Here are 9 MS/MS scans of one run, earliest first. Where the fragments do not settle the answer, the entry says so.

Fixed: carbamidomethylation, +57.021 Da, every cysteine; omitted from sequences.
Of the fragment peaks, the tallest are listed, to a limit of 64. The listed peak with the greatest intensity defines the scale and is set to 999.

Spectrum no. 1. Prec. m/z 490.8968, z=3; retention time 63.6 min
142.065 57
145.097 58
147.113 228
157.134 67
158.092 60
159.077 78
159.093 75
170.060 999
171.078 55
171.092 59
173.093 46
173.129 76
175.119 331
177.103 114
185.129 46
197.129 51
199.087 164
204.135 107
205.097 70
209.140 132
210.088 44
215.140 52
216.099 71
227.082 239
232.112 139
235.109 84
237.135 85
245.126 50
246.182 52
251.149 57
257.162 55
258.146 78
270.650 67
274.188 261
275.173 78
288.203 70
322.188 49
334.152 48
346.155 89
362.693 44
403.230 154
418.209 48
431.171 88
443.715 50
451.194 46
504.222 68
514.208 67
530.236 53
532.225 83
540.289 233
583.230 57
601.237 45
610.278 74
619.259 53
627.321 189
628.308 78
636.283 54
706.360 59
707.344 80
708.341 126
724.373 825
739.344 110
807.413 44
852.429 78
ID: unknown
Measured neutral mass: 1469.669 Da

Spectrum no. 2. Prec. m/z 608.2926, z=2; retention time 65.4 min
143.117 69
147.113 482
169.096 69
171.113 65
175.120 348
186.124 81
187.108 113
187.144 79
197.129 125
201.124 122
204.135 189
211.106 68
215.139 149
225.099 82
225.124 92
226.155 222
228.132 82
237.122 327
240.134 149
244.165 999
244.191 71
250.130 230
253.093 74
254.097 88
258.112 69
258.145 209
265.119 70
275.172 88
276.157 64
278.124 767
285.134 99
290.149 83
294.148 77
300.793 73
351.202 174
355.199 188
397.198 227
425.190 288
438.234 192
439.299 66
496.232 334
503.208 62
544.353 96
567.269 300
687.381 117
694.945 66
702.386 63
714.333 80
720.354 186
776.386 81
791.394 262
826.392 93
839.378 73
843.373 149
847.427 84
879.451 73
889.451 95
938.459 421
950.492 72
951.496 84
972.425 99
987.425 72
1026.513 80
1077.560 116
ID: [Delta:H(2)C(2)]-GGHFAAFEEPK
Probability correct: 85%
Other candidates: none close
Mods: an acetaldehyde adduct on the N-terminus
Calculated mass: 1214.5720 Da
Backbone bonds with an ion: 8 of 10
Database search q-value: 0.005
Measured neutral mass: 1214.571 Da
Fragment annotation: y1 = 147.113 | y2-H2O = 226.155 | y2 = 244.165 | a3 = 250.130 | b3 = 278.124 | internal HF = 285.134 | internal FAA = 290.149 | y3-H2O = 355.199 | a4 = 397.198 | b4 = 425.190 | b5 = 496.232 | internal FEEP = 503.208 | b6 = 567.269 | b7 = 714.333 | y6 = 720.354 | y7 = 791.394 | b8 = 843.373 | y8 = 938.459 | b9 = 972.425

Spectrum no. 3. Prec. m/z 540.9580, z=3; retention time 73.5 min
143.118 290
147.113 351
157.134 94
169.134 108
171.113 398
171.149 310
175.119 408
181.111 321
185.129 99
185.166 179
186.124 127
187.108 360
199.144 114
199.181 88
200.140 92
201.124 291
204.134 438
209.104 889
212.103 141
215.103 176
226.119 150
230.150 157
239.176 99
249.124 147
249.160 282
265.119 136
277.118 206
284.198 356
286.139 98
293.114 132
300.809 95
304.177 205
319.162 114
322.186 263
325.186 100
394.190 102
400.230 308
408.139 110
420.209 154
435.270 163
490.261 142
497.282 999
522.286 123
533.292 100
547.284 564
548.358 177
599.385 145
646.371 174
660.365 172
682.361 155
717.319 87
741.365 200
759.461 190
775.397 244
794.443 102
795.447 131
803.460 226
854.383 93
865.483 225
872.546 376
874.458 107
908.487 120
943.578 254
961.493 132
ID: TKP[Oxidation]YIQVDIGGGQTK
Probability correct: 40%
Other candidates: none close
Measured neutral mass: 1619.852 Da
Fragment annotation: y1 = 147.113 | b2 = 230.150 | b3-H2O = 325.186 | y5 = 490.261 | y6 = 547.284 | y7 = 660.365 | y8 = 775.397 | y9 = 874.458 | b8 = 961.493

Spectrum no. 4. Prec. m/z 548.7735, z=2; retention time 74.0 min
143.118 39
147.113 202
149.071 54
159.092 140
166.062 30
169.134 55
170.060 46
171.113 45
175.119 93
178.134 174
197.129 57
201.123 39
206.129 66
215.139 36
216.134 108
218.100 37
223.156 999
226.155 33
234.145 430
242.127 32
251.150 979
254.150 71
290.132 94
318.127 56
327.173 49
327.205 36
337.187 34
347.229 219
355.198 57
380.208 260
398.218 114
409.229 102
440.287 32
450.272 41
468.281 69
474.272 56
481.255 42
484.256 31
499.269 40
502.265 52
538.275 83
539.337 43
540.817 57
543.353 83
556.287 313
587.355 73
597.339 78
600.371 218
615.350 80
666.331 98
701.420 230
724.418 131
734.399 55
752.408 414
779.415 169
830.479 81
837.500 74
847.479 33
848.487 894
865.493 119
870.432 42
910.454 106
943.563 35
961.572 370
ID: WMIQEPHR
Probability correct: 90%
Other candidates: none close
Mods: none
Calculated mass: 1095.5284 Da
Backbone bonds with an ion: 6 of 7
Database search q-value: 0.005
Measured neutral mass: 1095.532 Da
Fragment annotation: imm. W = 159.092 | y1 = 175.119 | a2 = 290.132 | b2 = 318.127 | y3 = 409.229 | y4 = 538.275 | y5 = 666.331 | y6 = 779.415 | y7 = 910.454

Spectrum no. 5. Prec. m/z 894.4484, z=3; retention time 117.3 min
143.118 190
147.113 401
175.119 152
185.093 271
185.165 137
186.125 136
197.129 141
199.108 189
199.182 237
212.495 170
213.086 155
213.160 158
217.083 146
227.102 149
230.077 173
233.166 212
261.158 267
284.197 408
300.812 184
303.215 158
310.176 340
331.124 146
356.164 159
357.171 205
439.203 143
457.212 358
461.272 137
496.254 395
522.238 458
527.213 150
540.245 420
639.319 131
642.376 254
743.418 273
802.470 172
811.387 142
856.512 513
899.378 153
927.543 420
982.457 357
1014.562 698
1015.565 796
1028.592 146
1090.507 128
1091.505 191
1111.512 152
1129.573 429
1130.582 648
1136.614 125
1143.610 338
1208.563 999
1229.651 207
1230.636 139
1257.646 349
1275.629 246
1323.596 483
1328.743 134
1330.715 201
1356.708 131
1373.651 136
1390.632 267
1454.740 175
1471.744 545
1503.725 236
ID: RLVCLTLATDNVDPEGNESVWYK via the M+2 peak
Probability correct: 99%
Other candidates: none close
Mods: only the fixed ones
Calculated mass: 2678.3010 Da
Backbone bonds with an ion: 15 of 22
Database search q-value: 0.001
Measured neutral mass: 2680.323 Da (M+2 peak)
Fragment annotation: y1 = 147.113 | y2 = 310.176 | internal TDN = 331.124 | y3 = 496.254 | b5 = 642.376 | b6 = 743.418 | y6 = 811.387 | b7 = 856.512 | b8 = 927.543 | y8 = 982.457 | b9 = 1028.592 | y9 = 1111.512 | b10 = 1143.610 | y10 = 1208.563 | b11 = 1257.646 | y11 = 1323.596 | b12 = 1356.708 | b13-NH3 = 1454.740 | b13 = 1471.744

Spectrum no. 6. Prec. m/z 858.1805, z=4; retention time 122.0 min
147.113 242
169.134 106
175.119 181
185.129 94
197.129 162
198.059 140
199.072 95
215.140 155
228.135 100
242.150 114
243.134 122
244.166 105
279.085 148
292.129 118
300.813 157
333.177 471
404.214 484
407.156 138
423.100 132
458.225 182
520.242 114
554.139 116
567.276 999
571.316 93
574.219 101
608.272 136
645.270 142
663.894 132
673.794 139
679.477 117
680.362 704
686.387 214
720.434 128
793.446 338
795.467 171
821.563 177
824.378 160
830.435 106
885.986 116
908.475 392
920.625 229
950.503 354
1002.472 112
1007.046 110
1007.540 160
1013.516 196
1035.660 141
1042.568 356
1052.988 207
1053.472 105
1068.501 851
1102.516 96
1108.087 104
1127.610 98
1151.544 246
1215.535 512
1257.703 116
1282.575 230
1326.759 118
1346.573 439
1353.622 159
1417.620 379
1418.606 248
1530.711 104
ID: IKKPVIAAVN[Deamidated]GYALGGGCELAMM[Oxidation]CDIIYAGEK
Probability correct: 98%
Other candidates: none close
Mods: deamidation on N10 and oxidation on M23
Calculated mass: 3428.6852 Da
Backbone bonds with an ion: 18 of 31
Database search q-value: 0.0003
Measured neutral mass: 3428.693 Da
Fragment annotation: y1 = 147.113 | internal PV-CO = 169.134 | internal IA = 185.129 | internal PV = 197.129 | internal EL-CO = 215.140 | internal LGG = 228.135 | internal AAV = 242.150 | internal EL = 243.134 | internal MM[Oxidation] = 279.085 | internal GYA = 292.129 | y3 = 333.177 | y4 = 404.214 | internal N[Deamidated]GYA = 407.156 | internal M[Oxidation]CD = 423.100 | internal MM[Oxidation]CD = 554.139 | y5 = 567.276 | y10++ = 608.272 | b13++ = 663.894 | y11++ = 673.794 | y6 = 680.362 | b14++ = 720.434 | y7 = 793.446 | b8 = 821.563 | b18++ = 885.986 | y8 = 908.475 | b9 = 920.625 | b19++ = 950.503 | b20++ = 1007.046 | b20++ M+1 = 1007.540 | b10 = 1035.660 | b21++ = 1042.568 | y9 = 1068.501 | b22++ = 1108.087 | y10-CH4SO = 1151.544 | y10 = 1215.535 | y11-CH4SO = 1282.575 | y11 = 1346.573 | y12-CH4SO = 1353.622 | y12 = 1417.620 | y13 = 1530.711

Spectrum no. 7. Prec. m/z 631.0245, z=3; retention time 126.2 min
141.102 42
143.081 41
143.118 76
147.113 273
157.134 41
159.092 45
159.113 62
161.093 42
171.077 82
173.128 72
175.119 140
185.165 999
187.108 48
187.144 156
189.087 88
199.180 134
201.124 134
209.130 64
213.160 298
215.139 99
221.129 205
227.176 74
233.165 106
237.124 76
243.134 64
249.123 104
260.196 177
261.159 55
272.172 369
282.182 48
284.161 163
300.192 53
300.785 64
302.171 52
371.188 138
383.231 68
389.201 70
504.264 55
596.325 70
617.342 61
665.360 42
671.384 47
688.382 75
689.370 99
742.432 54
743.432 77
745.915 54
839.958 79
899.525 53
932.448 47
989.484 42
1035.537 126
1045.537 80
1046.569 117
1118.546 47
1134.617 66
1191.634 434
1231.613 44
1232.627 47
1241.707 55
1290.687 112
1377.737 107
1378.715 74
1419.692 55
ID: VISTLSVGVD[Dehydrated]HLALDEIK
Probability correct: 85%
Other candidates: none close
Mods: dehydration on D10
Calculated mass: 1890.0462 Da
Backbone bonds with an ion: 13 of 17
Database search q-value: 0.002
Measured neutral mass: 1890.052 Da
Fragment annotation: y1 = 147.113 | internal SV-CO = 159.113 | internal ST-CO = 161.093 | internal ST-H2O = 171.077 | internal IS-CO = 173.128 | a2 = 185.165 | internal SV = 187.108 | internal TL-CO = 187.144 | internal ST = 189.087 | internal IS = 201.124 | b2 = 213.160 | internal TL = 215.139 | internal EI = 243.134 | y2 = 260.196 | b3-H2O = 282.182 | internal IST-H2O = 284.161 | b3 = 300.192 | internal IST = 302.171 | b4-H2O = 383.231 | internal STLS = 389.201 | y4 = 504.264 | y11++ = 596.325 | y5 = 617.342 | y6 = 688.382 | y13++ = 689.370 | y14++ = 745.915 | y16++ = 839.958 | y9 = 1035.537 | y10 = 1134.617 | y11 = 1191.634 | y12 = 1290.687 | y13 = 1377.737

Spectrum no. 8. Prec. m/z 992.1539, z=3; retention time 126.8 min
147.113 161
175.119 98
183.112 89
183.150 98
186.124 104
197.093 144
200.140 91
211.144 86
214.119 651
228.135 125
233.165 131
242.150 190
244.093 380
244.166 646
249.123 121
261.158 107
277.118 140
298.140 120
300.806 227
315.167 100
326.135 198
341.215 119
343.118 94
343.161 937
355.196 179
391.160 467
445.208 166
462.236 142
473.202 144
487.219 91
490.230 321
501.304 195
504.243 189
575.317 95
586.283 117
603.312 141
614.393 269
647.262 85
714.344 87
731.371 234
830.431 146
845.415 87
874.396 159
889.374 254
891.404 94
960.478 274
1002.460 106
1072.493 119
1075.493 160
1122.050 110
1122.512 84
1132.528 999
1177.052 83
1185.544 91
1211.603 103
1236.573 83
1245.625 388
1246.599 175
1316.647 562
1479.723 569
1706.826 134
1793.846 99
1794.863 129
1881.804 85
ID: VNEFLQVEGYSNIYAIGDCADIKEPK via the M+2 peak
Probability correct: 85%
Other candidates: VNEFLQVEGYSN[Deamidated]IYAIGDCADIKEPK via the M+1 peak [15%]
Deamidation and a 13C precursor both add about 1 Da.
Mods: only the fixed ones
Calculated mass: 2971.4273 Da
Backbone bonds with an ion: 18 of 25
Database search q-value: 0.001
Measured neutral mass: 2973.440 Da (M+2 peak)
Fragment annotation for the first candidate: y1 = 147.113 | a2 = 186.124 | b2-NH3 = 197.093 | internal QV-CO = 200.140 | b2 = 214.119 | internal QV = 228.135 | internal FL-CO = 233.165 | y4-H2O++ = 242.150 | internal NE = 244.093 | y2 = 244.166 | internal EF-CO = 249.123 | internal FL = 261.158 | internal EF = 277.118 | a3 = 315.167 | b3-NH3 = 326.135 | internal LQV = 341.215 | b3 = 343.161 | y3-H2O = 355.196 | internal NEF = 391.160 | a4 = 462.236 | b4-NH3 = 473.202 | b4 = 490.230 | y4 = 501.304 | internal NEFL = 504.243 | a5 = 575.317 | b5-NH3 = 586.283 | b5 = 603.312 | y5 = 614.393 | b6-NH3 = 714.344 | b6 = 731.371 | b7 = 830.431 | y15-NH3++ = 845.415 | y8 = 960.478 | y9 = 1075.493 | y10 = 1132.528 | y21-NH3++ = 1177.052 | y11 = 1245.625 | y12 = 1316.647 | y13 = 1479.723 | y15 = 1706.826 | y16 = 1793.846 | y16 M+1 = 1794.863

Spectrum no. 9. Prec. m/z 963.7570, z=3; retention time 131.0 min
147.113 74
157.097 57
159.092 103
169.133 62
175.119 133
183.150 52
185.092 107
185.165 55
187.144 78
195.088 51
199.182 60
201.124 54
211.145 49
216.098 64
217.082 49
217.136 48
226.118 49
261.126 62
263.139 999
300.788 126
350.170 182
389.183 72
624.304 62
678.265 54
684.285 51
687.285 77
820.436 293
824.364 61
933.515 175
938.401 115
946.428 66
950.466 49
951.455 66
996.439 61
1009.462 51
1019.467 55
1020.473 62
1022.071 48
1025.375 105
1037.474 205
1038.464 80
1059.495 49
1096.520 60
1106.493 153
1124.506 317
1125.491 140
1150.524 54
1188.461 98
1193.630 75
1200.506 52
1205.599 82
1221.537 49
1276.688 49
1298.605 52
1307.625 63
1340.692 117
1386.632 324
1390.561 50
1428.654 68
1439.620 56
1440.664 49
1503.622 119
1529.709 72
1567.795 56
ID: MKENCM[Oxidation]TNYTTIPTEIMDHNVSPF
Probability correct: 80%
Other candidates: M[Oxidation]KENCMTNYTTIPTEIMDHNVSPF [10%]
These differ only in where the modification sits.
Measured neutral mass: 2888.249 Da
Fragment annotation for the first candidate: y2 = 263.139 | y3 = 350.170 | b3 = 389.183 | b8 = 1025.375 | y9 = 1059.495 | b9 = 1188.461 | y12 = 1386.632 | b11 = 1390.561 | b12-CH4SO = 1439.620 | b12 = 1503.622

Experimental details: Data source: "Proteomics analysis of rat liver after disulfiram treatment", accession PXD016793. Sampled organism(s): Rattus norvegicus. Sample conditions: strain: Sprague-Dawley; material: liver; treatment: disulfiram; dose: 100 mg/kg body weight; medium: standard diet; time: 12 weeks. The peptides come from proteins digested with trypsin. Instrument: Q Exactive (fragmentation by HCD).